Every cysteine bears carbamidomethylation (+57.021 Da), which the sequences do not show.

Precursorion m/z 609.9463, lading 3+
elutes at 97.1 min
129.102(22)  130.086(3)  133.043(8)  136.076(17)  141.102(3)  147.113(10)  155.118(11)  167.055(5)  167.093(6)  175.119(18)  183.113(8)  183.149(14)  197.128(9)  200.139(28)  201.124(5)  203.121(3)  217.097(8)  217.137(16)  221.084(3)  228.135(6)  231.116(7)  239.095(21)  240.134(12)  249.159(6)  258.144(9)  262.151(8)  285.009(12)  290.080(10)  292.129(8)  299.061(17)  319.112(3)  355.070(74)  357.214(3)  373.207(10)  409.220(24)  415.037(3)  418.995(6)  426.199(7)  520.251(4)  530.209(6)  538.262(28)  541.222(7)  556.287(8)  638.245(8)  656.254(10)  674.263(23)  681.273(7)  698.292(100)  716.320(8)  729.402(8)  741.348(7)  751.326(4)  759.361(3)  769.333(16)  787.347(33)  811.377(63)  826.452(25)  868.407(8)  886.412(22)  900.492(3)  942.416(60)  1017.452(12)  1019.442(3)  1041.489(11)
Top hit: EKGEDDIVMICEFSR, confident
PTMs: only the fixed ones | Chemical formula: C76H122N20O28S2 | Precursor mass error: -0.4 ppm | Matched intensity: 55% | Bonds covered: 10 of 14 | From protein: Chemotaxis protein CheV1 (cheV1, O24864) | Position in protein: 101-115 | Observed mass: 1826.817 Da | Order not shown by the fragments: E1-K2, G3-D6
Assigned peaks:
- 133.043: immonium C(cam)
- 175.119: y1
- 203.121: internal-VM-28
- 231.116: internal-VM
- 240.134: b2-18
- 258.144: b2
- 262.151: y2
- 290.080: internal-CE
- 409.220: y3
- 426.199: b4-18
- 520.251: y4-18
- 538.262: y4
- 541.222: b5-18
- 656.254: b6-18
- 674.263: b6
- 681.273: y5-17
- 698.292: y5
- 769.333: b7-18
- 787.347: b7
- 811.377: y6
- 868.407: b8-18
- 886.412: b8
- 942.416: y7
- 1017.452: b9
- 1041.489: y8

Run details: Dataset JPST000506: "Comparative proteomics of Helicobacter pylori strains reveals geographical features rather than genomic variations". The study profiles the whole proteomes of 7 Helicobacter pylori strains by LC-MS/MS. It searches the data against a non-redundant tryptic peptide database built from 52 sequenced H. pylori genomes, so that strains without a sequenced genome can also be analysed. Strains are clustered by proteome profile and compared with genome-based clustering, and phosphorylation sites are identified. Sample details: organism: Helicobacter pylori. Protease used: trypsin.